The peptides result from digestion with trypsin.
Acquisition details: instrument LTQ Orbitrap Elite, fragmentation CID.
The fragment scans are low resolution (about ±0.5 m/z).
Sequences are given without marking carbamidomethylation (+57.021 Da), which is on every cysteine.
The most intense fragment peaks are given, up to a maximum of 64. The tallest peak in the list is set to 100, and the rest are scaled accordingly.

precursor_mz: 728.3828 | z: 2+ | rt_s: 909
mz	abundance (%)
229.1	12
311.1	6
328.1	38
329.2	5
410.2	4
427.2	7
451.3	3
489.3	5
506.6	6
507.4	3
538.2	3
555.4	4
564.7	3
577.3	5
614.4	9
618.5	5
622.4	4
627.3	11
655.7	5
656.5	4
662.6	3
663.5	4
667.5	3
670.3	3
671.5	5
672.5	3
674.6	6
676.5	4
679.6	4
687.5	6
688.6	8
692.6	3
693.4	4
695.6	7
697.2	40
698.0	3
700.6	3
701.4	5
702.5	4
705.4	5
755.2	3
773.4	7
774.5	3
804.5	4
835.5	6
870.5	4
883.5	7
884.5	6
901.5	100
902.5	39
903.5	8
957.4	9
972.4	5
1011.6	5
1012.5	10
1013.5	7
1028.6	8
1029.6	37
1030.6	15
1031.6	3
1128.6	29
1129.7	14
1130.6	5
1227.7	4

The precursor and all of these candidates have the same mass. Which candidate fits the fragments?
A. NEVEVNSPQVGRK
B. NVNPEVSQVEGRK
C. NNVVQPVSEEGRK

C, that is, NNVVQPVSEEGRK. How many b and y ions does each candidate match? 2 for A, 9 for B and 17 for C.

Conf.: confident
What each peak is: 489.3 y4, 618.5 y5 +E, 705.4 y6 +S, 804.5 y7 +V, 901.5 y8 +P, 451.3 y8++, 1029.6 y9 +Q, 1128.6 y10 +V, 1227.7 y11 +V, 614.4 y11++, 671.5 y12++ +N, 229.1 b2 +NN, 328.1 b3 +V, 427.2 b4 +V, 555.4 b5 +Q, 883.5 y8-H2O, 1011.6 y9-H2O, 1012.5 y9-NH3, 311.1 b3-NH3, 410.2 b4-NH3, 538.2 b5-NH3, 902.5 y8 iso1, 1013.5 y9-NH3 iso1, 1030.6 y9 iso1, 1129.7 y10 iso1